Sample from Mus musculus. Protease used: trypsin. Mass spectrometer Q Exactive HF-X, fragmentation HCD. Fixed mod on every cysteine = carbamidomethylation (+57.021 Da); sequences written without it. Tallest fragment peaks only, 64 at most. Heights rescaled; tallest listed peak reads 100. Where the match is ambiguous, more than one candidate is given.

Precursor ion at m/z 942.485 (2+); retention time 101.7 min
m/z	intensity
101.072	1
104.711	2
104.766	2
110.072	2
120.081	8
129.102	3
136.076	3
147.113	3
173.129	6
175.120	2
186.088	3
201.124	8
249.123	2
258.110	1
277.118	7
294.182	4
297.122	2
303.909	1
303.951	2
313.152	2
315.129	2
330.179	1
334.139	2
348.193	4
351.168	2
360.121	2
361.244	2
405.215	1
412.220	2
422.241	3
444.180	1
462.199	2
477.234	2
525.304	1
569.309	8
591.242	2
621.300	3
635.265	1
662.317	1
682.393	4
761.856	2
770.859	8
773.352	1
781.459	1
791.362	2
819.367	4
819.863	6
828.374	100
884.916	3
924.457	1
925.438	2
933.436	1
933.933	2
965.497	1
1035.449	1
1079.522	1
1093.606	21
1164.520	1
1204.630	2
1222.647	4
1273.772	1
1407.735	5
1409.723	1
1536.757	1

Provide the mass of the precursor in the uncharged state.
1882.955 Da, calculated as (m/z − 1.00728) × 2.

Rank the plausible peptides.
SIFEGQEPSQVIFQFK (near certain, 99%)

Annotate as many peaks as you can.
147.113 is y1, 294.182 is y2, 422.241 is y3, 569.309 is y4, 682.393 is y5, 781.459 is y6, 1093.606 is y9, 1222.647 is y10, 1407.735 is y12, 1536.757 is y13, 201.124 is b2, 348.193 is b3, 477.234 is b4, 662.317 is b6, 791.362 is b7, 129.102 is y1-H2O, 405.215 is y3-NH3, 1204.630 is y10-H2O, 330.179 is b3-H2O, 773.352 is b7-H2O, 173.129 is a2, 297.122 is internal-EGQ-H2O, 313.152 is internal-PSQ, 315.129 is internal-EGQ, 334.139 is internal-FEG, 412.220 is internal-PSQV, 462.199 is internal-FEGQ, 525.304 is internal-PSQVI, 101.072 is immonium Q, 120.081 is immonium F

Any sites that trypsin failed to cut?
No site was missed.

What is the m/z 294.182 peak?
m/z 294.182 = y2; the last 2 residues (FK), charge 1+.